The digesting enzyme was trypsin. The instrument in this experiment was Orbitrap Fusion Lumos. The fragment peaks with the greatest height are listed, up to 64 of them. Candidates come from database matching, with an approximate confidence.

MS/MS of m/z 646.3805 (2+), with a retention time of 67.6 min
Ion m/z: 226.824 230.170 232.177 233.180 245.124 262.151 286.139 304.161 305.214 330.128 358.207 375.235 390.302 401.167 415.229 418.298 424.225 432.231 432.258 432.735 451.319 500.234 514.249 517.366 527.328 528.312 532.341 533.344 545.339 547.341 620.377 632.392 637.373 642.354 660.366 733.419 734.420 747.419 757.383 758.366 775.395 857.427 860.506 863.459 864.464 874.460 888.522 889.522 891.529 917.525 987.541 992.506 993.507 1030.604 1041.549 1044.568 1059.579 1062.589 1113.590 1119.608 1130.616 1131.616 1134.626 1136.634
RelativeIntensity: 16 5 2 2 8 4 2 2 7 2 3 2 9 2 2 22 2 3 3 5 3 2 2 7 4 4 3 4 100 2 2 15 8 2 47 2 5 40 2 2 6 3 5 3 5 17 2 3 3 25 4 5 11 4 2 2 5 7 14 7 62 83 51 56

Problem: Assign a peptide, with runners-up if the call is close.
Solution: (tmtpro)-IVDDLGISR
Confidence: almost certain, 99%

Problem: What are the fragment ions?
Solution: 245.124 -> y2-NH3+; 262.151 -> y2+; 286.139 -> internal DLG; 305.214 -> tag ion; 330.128 -> internal VDD; 358.207 -> y3-NH3+; 375.235 -> y3+; 390.302 -> a1+; 401.167 -> internal DDLG; 415.229 -> y4-NH3+; 418.298 -> b1+; 432.258 -> y4+; 517.366 -> b2+; 527.328 -> y5-H2O+; 528.312 -> y5-NH3+; 545.339 -> y5+; 632.392 -> b3+; 637.373 -> precursor-H2O++; 642.354 -> y6-H2O+; 660.366 -> y6+; 747.419 -> b4+; 757.383 -> y7-H2O+; 758.366 -> y7-NH3+; 775.395 -> y7+; 857.427 -> y8-NH3+; 860.506 -> b5+; 874.460 -> y8+; 917.525 -> b6+; 1030.604 -> b7+

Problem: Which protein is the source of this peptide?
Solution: PilZ domain-containing protein (Bd1996, Q6MLL2), residues 119 to 127.

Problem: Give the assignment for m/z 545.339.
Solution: m/z 545.339 is assigned as y5+, that is, the last 5 residues (LGISR), charge 1+.

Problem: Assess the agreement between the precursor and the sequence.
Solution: -0.3 ppm, based on a calculated m/z of 646.3807.

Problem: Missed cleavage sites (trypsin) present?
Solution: No site was missed.